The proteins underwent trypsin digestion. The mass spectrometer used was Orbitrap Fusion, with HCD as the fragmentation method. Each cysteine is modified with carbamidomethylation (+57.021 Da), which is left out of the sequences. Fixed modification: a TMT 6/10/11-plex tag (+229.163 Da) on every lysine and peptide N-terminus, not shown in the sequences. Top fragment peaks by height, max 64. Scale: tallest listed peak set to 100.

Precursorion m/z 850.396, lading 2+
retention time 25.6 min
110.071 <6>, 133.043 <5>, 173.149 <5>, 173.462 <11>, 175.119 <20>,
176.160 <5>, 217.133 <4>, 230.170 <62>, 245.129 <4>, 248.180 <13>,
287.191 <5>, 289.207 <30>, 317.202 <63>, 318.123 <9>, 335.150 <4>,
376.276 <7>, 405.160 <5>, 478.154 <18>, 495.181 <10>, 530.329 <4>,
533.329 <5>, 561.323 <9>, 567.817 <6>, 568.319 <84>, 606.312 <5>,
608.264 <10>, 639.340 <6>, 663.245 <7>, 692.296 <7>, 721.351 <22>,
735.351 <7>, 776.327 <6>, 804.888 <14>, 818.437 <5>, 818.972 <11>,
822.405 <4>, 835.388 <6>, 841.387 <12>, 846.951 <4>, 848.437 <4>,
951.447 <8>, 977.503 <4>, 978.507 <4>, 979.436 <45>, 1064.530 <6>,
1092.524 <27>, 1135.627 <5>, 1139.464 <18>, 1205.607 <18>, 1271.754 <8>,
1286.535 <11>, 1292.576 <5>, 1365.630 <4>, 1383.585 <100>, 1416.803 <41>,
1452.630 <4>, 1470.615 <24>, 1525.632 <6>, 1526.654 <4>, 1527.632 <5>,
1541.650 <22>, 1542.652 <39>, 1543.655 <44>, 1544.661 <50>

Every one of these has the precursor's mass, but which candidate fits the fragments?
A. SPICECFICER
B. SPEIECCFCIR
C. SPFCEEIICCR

Option C: SPFCEEIICCR. b and y ions matched in the spectrum: 5 for A, 5 for B and 15 for C.

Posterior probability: 99%
Marked peaks: 175.119 is y1; 335.150 is y2; 495.181 is y3; 608.264 is y4; 1139.464 is y8; 1286.535 is y9; 1383.585 is y10; 692.296 is y10^2+; 317.202 is b1; 561.323 is b3; 721.351 is b4; 979.436 is b6; 1092.524 is b7; 1205.607 is b8; 1365.630 is b9; 318.123 is y2-NH3; 478.154 is y3-NH3; 289.207 is a1; 533.329 is a3; 951.447 is a6; 1064.530 is a7; 841.387 is prec-H2O^2+; 217.133 is int PF-CO; 245.129 is int PF; 405.160 is int PFC; 663.245 is int PFCEE; 776.327 is int PFCEEI; 133.043 is imm C(cam); 230.170 is intact tag